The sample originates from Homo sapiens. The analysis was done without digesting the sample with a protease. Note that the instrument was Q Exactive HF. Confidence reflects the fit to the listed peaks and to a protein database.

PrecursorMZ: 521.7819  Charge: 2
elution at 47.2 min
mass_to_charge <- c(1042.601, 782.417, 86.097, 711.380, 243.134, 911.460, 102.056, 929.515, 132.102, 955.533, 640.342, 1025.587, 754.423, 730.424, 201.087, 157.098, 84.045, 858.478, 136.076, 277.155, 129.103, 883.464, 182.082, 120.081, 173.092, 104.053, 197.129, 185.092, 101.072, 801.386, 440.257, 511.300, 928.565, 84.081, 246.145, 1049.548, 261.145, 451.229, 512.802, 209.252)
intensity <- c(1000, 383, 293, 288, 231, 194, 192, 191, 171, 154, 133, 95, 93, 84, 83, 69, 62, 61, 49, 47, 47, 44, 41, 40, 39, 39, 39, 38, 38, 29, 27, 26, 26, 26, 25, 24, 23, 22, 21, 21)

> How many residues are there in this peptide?
10 amino acid residues.

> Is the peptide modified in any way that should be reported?
None to report.

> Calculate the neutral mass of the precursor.
With 1.00728 as the proton mass, (m/z − 1.00728) × 2 = 1041.549 Da.

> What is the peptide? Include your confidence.
SPRAVEAAEL (prob. 0.99)

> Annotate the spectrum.
132.102 y1 +L; 261.145 y2 +E; 858.478 y8; 185.092 b2 +SP; 511.300 b5 +RAV; 640.342 b6 +E; 711.380 b7 +A; 782.417 b8 +A; 911.460 b9 +E; 243.134 y2-H2O; 157.098 a2; 754.423 a8; 883.464 a9; 173.092 internal-EA-CO; 201.087 internal-EA; 84.045 Imm-E-H2O; 86.097 Imm-L/I; 102.056 Imm-E